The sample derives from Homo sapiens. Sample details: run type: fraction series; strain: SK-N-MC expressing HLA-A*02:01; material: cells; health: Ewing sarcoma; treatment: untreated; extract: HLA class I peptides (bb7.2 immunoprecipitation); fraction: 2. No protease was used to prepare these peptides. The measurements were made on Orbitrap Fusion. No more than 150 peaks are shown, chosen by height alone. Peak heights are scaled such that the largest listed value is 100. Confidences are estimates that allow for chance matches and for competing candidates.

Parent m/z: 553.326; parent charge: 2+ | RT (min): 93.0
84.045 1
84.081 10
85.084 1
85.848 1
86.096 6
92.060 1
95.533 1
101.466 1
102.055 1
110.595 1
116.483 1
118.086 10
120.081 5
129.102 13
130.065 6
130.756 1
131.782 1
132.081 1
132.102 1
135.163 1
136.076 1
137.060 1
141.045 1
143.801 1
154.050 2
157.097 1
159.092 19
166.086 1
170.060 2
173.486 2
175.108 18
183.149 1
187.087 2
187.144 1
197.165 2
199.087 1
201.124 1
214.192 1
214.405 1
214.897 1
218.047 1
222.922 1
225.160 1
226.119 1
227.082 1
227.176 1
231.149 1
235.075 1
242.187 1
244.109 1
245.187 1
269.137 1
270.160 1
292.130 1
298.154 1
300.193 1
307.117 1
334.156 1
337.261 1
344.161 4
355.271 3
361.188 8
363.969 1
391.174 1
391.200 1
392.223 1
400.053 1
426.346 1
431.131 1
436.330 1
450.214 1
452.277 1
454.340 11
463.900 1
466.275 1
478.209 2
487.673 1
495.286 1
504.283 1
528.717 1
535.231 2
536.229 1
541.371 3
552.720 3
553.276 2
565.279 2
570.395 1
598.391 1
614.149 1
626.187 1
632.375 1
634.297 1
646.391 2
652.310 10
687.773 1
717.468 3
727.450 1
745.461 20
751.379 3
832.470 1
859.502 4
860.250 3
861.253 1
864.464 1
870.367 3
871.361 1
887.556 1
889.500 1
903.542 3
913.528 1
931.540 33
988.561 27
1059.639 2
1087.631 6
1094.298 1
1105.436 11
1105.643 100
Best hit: KLLVSGFWGV
How sure: 0.99
Mods: none | Molecular formula: C55H84N12O12 | Share of listed intensity explained: 75% | Bond coverage: 8 of 9 | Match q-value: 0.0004 | Stretches of unproven order: K1-L2
Assigned peaks:
mz,ion
84.081,imm K-NH3
85.084,imm K-NH3 iso1
86.096,imm L/I
118.086,y1+
120.081,imm F
157.097,y2-H2O+
159.092,imm W
175.108,y2+
214.192,a2+
225.160,b2-NH3+
227.176,int LL
242.187,b2+
244.109,int WG
292.130,int SGF
300.193,int LVS
334.156,int FW
337.261,b3-H2O+
355.271,b3+
361.188,y3+
391.174,int GFW
391.200,int VSGF
426.346,a4+
436.330,b4-H2O+
454.340,b4+
466.275,b8++
478.209,int SGFW
541.371,b5+
565.279,y5+
570.395,a6+
598.391,b6+
634.297,y6-H2O+
652.310,y6+
717.468,a7+
727.450,b7-H2O+
745.461,b7+
751.379,y7+
864.464,y8+
903.542,a8+
913.528,b8-H2O+
931.540,b8+
988.561,b9+
1105.643,precursor+